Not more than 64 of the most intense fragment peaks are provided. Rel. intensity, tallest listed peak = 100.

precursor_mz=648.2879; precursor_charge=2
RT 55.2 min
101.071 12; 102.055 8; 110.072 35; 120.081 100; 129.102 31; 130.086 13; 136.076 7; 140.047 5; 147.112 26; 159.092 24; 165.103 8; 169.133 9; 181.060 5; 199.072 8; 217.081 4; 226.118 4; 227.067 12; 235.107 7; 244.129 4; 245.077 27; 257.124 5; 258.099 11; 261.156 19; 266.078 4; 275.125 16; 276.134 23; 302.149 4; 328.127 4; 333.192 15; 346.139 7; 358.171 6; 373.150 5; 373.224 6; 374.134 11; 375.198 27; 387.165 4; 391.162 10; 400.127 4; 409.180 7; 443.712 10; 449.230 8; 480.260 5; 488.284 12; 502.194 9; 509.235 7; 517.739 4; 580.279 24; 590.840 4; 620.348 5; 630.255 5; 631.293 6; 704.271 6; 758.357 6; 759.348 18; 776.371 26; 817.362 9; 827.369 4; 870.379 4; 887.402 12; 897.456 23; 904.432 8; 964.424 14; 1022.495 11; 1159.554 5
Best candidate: EDFQQC(cam)LNNK, 99%
PTMs: carbamidomethylation on C6; Formula: C53H82N16O20S; Theoretical neutral mass: 1294.5612 Da; Mass error: +0.0 ppm; Cleavages seen: 7 of 9; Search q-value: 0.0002; Source protein: Cytoplasmic aconitate hydratase (NEMVEDRAFT_v1g93721, A7RU37)
Ion assignments:
120.08  immonium F
129.10  y(1)-H2O
245.08  b(2)
375.20  y(3)
147.11  y(1)
776.37  y(6)
276.13  internal FQ
261.16  y(2)
759.35  y(6)-NH3
130.09  y(1)-NH3
488.28  y(4)
887.40  y(7)-NH3
101.07  immonium Q
227.07  b(2)-H2O
374.13  b(3)-H2O
391.16  internal DFQ
502.19  b(4)-H2O
904.43  y(7)
102.06  a(1)
631.29  y(5)-NH3
358.17  y(3)-NH3
257.12  internal QQ
630.26  b(5)-H2O
244.13  y(2)-NH3
217.08  a(2)
517.74  y(8)-NH3²⁺

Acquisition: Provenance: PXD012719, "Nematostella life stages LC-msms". The sample under study is from Nematostella vectensis. Digested with trypsin. Fragmentation by HCD; spectra measured on Q Exactive.